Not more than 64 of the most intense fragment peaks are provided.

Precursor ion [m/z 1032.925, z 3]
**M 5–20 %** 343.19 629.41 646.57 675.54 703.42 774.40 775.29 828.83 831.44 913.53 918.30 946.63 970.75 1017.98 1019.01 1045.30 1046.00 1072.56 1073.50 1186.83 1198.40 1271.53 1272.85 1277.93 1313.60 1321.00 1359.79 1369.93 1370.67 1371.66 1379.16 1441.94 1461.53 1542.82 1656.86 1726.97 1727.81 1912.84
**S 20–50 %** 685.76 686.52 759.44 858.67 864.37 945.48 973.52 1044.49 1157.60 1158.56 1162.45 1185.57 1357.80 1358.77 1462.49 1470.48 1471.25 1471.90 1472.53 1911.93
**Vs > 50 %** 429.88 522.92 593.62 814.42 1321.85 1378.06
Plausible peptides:
* (+229.16)-ILSC(+57.02)AGNVINVANAIGDIVDVLNK(+229.16)R [99%]
Mods: a TMT 6/10/11-plex tag on the N-terminus, carbamidomethylation on C4 and a TMT 6/10/11-plex tag on K24 | Chemical formula: C129[13C]8H236N36[15N]2O40S | Calculated mass: 3095.7531 Da | Matched intensity: 70% | Cleavages seen: 20 of 24 | Organism: Saccharomyces cerevisiae | Observed mass: 3095.753 Da | Residues whose order the peaks leave open: N13-A14, G16-D17, N23-R25
Interpreted peaks: 343.19 (b1); 429.88 (y5^2); 522.92 (b8^2); 593.62 (y8^2); 629.41 (y3-NH3); 646.57 (y3); 703.42 (b4); 759.44 (y4); 774.40 (b5); 814.42 (b14^2); 828.83 (y13^2); 831.44 (b6); 858.67 (y5); 864.37 (y14^2); 913.53 (y15^2); 945.48 (b7); 946.63 (b7 isotope); 970.75 (y16^2); 973.52 (y6); 1044.49 (b8); 1045.30 (b8 isotope); 1072.56 (y7); 1157.60 (b9); 1158.56 (b9 isotope); 1162.45 (y20^2); 1185.57 (y8); 1271.53 (b10); 1277.93 (y22^2); 1321.00 (y23^2); 1357.80 (y10); 1358.77 (y10 isotope); 1370.67 (b11); 1378.06 (y24^2); 1441.94 (b12); 1470.48 (y11); 1726.97 (y14); 1727.81 (y14 isotope); 1911.93 (b17); 1912.84 (b17 isotope)

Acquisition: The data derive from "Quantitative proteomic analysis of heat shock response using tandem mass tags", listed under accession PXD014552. Biological source: Saccharomyces cerevisiae. The sample: run type: fraction series; method: TMT 2-plex, multinotch SPS-MS3, Orbitrap Fusion; fraction: super-fraction 10. Expect fragment mass errors of up to 0.5 m/z.